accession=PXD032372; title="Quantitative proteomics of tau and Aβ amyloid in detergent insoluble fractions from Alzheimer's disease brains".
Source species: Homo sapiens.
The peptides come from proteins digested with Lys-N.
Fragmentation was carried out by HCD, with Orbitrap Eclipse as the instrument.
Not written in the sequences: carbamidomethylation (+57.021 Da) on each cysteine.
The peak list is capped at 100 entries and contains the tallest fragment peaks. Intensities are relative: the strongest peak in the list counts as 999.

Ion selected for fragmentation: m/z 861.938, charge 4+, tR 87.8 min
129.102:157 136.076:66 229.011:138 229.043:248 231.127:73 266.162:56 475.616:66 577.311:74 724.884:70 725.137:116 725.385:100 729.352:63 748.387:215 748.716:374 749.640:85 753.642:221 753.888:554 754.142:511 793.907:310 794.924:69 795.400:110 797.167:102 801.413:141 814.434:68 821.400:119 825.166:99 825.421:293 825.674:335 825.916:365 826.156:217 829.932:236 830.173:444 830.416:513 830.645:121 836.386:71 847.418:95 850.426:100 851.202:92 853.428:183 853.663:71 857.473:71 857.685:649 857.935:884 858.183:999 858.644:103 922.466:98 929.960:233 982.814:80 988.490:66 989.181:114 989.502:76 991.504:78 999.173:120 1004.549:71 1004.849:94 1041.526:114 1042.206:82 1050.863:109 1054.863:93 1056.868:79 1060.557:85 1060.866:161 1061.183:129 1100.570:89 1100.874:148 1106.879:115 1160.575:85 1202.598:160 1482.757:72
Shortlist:
1. KHSEPSRFRALYEQEIRDLRLAAEDATNE [60%]
Fragment ions: 1202.598: y11, 793.907: y14++ +IRD, 922.466: y16++ +QE, 1160.575: y20++, 988.490: y25+++, 266.162: b2 +KH, 801.413: b13++, 929.960: b15++ +QE, 748.387: b18+++ +IRD, 857.685: precursor-NH3++++, 136.076: imm Y, 748.716: b18+++ isotope, 857.935: precursor-NH3++++ isotope, 858.183: precursor-NH3++++ 2nd isotope